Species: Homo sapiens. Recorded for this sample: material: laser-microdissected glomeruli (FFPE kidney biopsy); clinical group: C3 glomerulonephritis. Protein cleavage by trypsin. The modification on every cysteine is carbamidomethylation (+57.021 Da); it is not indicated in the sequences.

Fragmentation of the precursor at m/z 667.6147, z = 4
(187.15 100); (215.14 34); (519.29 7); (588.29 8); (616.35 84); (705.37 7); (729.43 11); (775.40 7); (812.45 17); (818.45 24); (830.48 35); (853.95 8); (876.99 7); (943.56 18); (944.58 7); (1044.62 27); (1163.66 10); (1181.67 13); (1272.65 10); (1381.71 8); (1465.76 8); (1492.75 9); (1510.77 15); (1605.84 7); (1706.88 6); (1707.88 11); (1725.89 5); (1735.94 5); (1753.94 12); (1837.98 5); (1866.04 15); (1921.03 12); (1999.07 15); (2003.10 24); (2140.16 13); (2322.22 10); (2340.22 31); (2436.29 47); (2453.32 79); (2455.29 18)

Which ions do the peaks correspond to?
m/z 187.15: a2
m/z 215.14: b2
m/z 519.29: y5
m/z 616.35: y6
m/z 729.43: y7
m/z 818.45: y22^3
m/z 830.48: y8
m/z 853.95: b15-H2O^2
m/z 876.99: y16^2
m/z 943.56: y9
m/z 1044.62: y10
m/z 1163.66: y11-H2O
m/z 1181.67: y11
m/z 1605.84: b14-H2O
m/z 1706.88: b15-H2O
m/z 1707.88: b15-NH3
m/z 1735.94: y16-NH3
m/z 1837.98: b16
m/z 1866.04: y17
m/z 1921.03: b17-H2O
m/z 2003.10: y18
m/z 2140.16: y19
m/z 2322.22: y21-H2O
m/z 2340.22: y21
m/z 2436.29: y22-NH3
m/z 2453.32: y22

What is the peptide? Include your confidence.
TLLAEHHITNLGWHTLTLPSSGLR
Assignment confidence: 0.99

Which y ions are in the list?
y5, y6, y7, y8, y9, y10, y11, y16, y17, y18, y19, y21 and y22.

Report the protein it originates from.
Inhibin beta E chain (INHBE, P58166), residues 156 to 179.

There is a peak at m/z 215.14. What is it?
The signal at m/z 215.14 is annotated b2: the first 2 residues (TL), charge 1+.